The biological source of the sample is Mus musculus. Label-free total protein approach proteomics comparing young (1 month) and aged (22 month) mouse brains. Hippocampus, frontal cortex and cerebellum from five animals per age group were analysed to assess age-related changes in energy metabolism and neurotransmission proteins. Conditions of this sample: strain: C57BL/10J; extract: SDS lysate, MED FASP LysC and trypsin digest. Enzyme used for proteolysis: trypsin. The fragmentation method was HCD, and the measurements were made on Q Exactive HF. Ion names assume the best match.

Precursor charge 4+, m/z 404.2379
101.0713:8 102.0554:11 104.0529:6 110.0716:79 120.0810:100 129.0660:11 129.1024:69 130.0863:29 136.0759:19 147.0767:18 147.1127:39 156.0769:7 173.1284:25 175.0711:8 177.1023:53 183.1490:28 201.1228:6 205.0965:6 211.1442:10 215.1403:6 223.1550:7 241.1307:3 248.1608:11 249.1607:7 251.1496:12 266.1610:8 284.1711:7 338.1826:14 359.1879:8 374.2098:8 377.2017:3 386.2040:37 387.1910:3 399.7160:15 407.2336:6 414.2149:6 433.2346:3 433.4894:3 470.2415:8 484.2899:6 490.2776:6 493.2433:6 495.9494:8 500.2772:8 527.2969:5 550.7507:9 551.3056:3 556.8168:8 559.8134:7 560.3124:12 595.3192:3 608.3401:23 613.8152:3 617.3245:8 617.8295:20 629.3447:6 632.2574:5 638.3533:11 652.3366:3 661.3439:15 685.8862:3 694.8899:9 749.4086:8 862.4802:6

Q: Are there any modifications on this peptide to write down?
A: Modifications to report: none.

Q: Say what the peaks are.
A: Imm-Q at 101.0713; Imm-H at 110.0716; y1-H2O at 129.1024; y1-NH3 at 130.0863; Imm-Y at 136.0759; y1 at 147.1127; y2-H2O at 266.1610; y2 at 284.1711; int(SLH) at 338.1826; int(PLY) at 374.2098; int(YLH) at 414.2149; y4 at 484.2899; y12^3+ at 495.9494; y8^2+ at 500.2772; int(LYLH) at 527.2969; y9^2+ at 556.8168; y5-NH3 at 595.3192; y10-H2O^2+ at 629.3447; y10^2+ at 638.3533; y11-H2O^2+ at 685.8862; y11^2+ at 694.8899; y6 at 749.4086; y7 at 862.4802

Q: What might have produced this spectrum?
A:
1. KPLYLHLHQSLHK, very strong

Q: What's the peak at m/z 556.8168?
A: The peak at m/z 556.8168 is y9^2+: the last 9 residues (LHLHQSLHK), charge 2+.

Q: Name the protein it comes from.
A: Axin interactor, dorsalization-associated protein (Aida, Q8C4Q6), residues 292 to 304.

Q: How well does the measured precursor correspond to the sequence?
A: Referenced to the computed m/z of 404.2373, the error is +1.4 ppm.

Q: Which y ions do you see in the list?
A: y1, y2, y4, y6, y7, y8, y9, y10, y11 and y12.